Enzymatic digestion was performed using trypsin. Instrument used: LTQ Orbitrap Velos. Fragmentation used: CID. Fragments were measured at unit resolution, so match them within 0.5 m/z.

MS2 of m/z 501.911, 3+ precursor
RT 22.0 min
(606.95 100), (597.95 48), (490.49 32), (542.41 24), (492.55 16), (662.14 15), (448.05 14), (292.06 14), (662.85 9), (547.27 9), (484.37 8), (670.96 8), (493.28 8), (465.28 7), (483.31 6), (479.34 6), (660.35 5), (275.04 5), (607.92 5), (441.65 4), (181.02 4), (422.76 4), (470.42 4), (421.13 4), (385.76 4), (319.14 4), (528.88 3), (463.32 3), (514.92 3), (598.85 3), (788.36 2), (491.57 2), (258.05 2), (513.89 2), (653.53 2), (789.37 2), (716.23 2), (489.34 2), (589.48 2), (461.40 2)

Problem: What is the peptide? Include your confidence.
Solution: YQEGTHQLVESGR
Estimated probability: 99%

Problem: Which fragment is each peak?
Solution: {"319.14": "y3", "448.05": "y4", "547.27": "y5", "660.35": "y6", "788.36": "y7", "463.32": "y8^2", "513.89": "y9^2", "542.41": "y10^2", "606.95": "y11^2", "670.96": "y12^2", "292.06": "b2", "421.13": "b3", "716.23": "b6", "422.76": "b7^2", "479.34": "b8^2", "528.88": "b9^2", "597.95": "y11-H2O^2", "275.04": "b2-NH3", "662.14": "y12-H2O^2 or y12-NH3^2"}

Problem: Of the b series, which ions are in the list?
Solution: b2, b3, b6, b7, b8 and b9.

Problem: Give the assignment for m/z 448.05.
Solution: The ion at m/z 448.05 is y4, corresponding to the last 4 residues (ESGR), charge 1+.

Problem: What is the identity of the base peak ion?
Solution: m/z 606.95 is labelled y11^2, which refers to the last 11 residues (EGTHQLVESGR), charge 2+.